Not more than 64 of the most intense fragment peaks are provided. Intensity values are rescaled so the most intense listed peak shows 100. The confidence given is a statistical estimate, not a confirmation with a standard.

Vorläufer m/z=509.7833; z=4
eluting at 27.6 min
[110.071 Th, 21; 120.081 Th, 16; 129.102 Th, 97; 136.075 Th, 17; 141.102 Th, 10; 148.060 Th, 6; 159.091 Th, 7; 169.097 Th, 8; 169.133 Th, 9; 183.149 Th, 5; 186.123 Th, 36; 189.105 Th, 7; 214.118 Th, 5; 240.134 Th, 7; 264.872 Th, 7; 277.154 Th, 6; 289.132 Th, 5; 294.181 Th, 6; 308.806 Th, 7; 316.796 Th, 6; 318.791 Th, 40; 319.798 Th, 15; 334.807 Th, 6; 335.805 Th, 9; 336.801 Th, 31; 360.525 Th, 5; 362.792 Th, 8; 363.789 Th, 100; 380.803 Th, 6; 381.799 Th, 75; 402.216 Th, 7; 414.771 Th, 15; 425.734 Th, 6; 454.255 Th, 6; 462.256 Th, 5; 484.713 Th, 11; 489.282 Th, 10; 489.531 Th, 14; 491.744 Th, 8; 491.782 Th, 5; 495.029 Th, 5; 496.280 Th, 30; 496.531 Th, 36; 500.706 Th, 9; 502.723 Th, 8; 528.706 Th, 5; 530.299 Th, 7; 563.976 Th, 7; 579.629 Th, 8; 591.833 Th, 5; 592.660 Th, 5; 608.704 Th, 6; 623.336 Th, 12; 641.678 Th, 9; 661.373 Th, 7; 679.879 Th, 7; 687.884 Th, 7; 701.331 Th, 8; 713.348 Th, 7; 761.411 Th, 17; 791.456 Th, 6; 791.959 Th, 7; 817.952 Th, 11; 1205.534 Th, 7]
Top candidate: LCGKIYIWKGRKANEKE (90%)
Elemental formula: C92H150N26O24S | Calculated monoisotopic mass: 2035.1037 Da | Intensity explained: 12% | Protein: Macrophage-capping protein (CAPG, P40121) | Position in protein: 289-305 | Organism: Homo sapiens | Precursor neutral mass: 2035.104 Da
Labelled peaks: [(136.08, "Imm-Y"), (148.06, "y1"), (159.09, "Imm-W"), (189.11, "a2"), (402.22, "b4"), (530.30, "y9++"), (623.34, "y10++"), (641.68, "y16+++"), (679.88, "y11++"), (761.41, "y12++"), (817.95, "y13++")]

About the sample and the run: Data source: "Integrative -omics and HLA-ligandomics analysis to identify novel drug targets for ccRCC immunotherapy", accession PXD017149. The sample derives from Homo sapiens. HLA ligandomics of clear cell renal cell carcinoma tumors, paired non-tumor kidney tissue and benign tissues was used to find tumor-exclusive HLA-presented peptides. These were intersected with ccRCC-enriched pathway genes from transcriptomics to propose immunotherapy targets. Sample conditions: material: tumor tissue; clinical group: clear cell renal cell carcinoma; extract: HLA class II peptides (Tü39 and L243 immunoprecipitation). Enzyme: none (no digestion step). Instrument: LTQ Orbitrap (fragmentation by HCD).